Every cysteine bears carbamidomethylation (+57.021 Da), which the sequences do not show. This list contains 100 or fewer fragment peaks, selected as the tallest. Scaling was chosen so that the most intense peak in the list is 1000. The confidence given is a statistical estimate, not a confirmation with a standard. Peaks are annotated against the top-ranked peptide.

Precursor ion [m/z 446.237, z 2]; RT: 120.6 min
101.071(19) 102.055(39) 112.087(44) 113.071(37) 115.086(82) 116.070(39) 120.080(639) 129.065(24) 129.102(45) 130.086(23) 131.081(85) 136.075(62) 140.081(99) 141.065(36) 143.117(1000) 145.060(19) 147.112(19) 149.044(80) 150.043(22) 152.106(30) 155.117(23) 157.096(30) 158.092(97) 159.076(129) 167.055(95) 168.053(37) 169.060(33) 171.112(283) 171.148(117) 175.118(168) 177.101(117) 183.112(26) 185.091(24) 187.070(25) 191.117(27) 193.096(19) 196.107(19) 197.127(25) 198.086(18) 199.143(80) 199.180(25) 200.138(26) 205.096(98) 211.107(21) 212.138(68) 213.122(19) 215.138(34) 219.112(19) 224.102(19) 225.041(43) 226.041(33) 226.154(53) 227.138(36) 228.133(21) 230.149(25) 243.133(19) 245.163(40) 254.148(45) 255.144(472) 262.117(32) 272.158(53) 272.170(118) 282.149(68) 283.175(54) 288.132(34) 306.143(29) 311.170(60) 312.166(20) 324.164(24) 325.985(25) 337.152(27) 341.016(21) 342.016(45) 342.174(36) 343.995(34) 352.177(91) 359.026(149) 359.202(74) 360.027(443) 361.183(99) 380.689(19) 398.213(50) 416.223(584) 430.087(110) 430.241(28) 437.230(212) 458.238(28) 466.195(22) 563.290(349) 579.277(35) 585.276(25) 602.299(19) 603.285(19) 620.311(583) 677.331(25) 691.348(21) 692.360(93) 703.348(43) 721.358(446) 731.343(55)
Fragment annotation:
175.118 → y1
272.170 → y2
359.202 → y3
416.223 → y4
563.290 → y5
282.149 → y5++
721.358 → y7
361.183 → y7++
171.112 → b2
272.158 → b3
158.092 → y1-NH3
255.144 → y2-NH3
342.174 → y3-NH3
398.213 → y4-H2O
603.285 → y6-NH3
703.348 → y7-H2O
352.177 → y7-H2O++
254.148 → b3-H2O
311.170 → b4-H2O
458.238 → b5-H2O
143.117 → a2
437.230 → precursor-H2O++
131.081 → internal TG-CO
141.065 → internal TG-H2O
145.060 → internal GS
157.096 → internal SP-CO
159.076 → internal TG
177.101 → internal GF-CO
185.091 → internal SP
197.127 → internal LT-H2O
205.096 → internal GF
215.138 → internal LT
262.117 → internal GFG
288.132 → internal TGF-H2O
306.143 → internal TGF
112.087 → imm(R-NH3)
120.080 → imm(F)
Peptide call: GLTGFGSPR, 99%
Elemental formula: C39H62N12O12
Backbone bonds with an ion: 7 of 8
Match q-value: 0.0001
From protein: Uncharacterized protein (Bma-clik-1, A0A7I4NMH9)
Residues: 166-174
Species: Brugia malayi
Precursor neutral mass: 890.459 Da

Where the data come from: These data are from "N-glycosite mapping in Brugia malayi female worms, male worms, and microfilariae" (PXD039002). Sample origin: Brugia malayi. Experimental condition: material: whole worms; time: adult male; treatment: PNGase F deglycosylation in 18O water; extract: total tryptic peptides (no enrichment). Peptides were generated by digestion with trypsin. Source instrument: Q Exactive.